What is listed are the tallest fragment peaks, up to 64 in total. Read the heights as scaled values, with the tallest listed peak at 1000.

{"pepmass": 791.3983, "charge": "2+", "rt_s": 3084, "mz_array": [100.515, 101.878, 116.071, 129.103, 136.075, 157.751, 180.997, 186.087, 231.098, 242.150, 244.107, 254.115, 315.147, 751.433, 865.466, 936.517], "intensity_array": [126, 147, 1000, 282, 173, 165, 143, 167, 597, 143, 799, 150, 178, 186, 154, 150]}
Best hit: GWAPPDKSIINATDP (very likely)
Chemical formula: C71H108N18O23 | Calculated mass: 1580.7835 Da | Error: -0.9 ppm | Explained intensity: 60% | Backbone bonds with an ion: 4 of 14 | Source protein: Metalloproteinase inhibitor 3 (TIMP3, P35625) | Taxon: Homo sapiens | Neutral mass: 1580.782 Da
Marked peaks: 116.071 y1+, 186.087 int. NA, 231.098 y2+, 244.107 b2+, 315.147 b3+

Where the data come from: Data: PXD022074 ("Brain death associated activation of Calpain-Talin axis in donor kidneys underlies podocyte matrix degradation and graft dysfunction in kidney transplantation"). Species sampled: Homo sapiens. Recorded for this sample: run type: fraction series; material: kidney cortex biopsy, pooled; fraction: gel slice 20. Proteins were digested with trypsin. The experiment used Q Exactive HF as its mass spectrometer.